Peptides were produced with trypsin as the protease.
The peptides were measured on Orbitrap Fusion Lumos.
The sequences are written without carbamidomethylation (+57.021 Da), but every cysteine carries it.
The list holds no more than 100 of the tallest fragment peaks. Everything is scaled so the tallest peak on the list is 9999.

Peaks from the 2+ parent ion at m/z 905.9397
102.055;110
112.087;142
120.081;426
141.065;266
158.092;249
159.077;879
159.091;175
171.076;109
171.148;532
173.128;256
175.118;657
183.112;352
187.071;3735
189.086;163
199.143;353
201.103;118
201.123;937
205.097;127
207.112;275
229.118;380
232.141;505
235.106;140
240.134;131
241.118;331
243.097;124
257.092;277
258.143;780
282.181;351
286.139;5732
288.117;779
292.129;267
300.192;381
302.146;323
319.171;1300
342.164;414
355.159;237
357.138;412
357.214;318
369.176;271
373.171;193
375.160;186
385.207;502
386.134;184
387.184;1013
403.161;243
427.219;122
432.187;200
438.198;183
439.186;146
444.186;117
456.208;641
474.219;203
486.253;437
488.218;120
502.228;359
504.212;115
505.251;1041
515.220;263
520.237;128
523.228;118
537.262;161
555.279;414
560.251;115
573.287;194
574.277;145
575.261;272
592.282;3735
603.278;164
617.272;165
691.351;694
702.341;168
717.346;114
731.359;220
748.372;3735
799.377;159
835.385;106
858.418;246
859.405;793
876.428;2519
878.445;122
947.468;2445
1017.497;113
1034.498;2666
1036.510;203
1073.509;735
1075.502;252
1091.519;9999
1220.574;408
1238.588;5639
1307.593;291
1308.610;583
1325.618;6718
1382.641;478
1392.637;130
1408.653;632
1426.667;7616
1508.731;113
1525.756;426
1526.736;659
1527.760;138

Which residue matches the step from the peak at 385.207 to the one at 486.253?
The distance between the peaks is 101.046, which fits the residue mass of threonine (T), 101.048.

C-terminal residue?
Arginine, R.

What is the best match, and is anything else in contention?
GEVVTSFGSAQGVSWSGR
Estimated probability: 99%

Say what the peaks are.
102.055: immonium E, 112.087: immonium R-17, 120.081: immonium F, 158.092: y1-17, 159.077: a2, 159.091: immonium W, 171.076: int. TS-18, 171.148: int. VV-28, 173.128: int. VT-28, 175.118: y1, 183.112: int. VT-18, 187.071: b2, 189.086: int. TS, 199.143: int. VV, 201.123: int. VT, 205.097: int. FG, 207.112: int. SF-28, 229.118: int. EV, 232.141: y2, 235.106: int. SF, 258.143: a3, 282.181: int. VVT-18, 286.139: b3, 292.129: int. SFG, 300.192: int. VVT, 302.146: y3-17, 319.171: y3, 357.214: a4, 385.207: b4, 486.253: b5, 505.251: y4, 537.262: y11-18^2, 555.279: b6-18, 573.287: b6, 574.277: y5-18, 575.261: y5-17, 592.282: y5, 691.351: y6, 702.341: b7-18, 748.372: y7, 858.418: y8-18, 859.405: y8-17, 876.428: y8, 947.468: y9, 1034.498: y10, 1073.509: y11-18, 1091.519: y11, 1220.574: y12-18, 1238.588: y12, 1325.618: y13, 1408.653: y14-18, 1426.667: y14

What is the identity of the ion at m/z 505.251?
At m/z 505.251: y4, corresponding to the last 4 residues (WSGR), charge 1+.

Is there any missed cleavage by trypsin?
None.

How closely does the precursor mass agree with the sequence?
The m/z calculates to 905.9396, so the error is +0.1 ppm.

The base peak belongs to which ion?
The peak at m/z 1091.519 is assigned to y11, which represents the last 11 residues (GSAQGVSWSGR), charge 1+.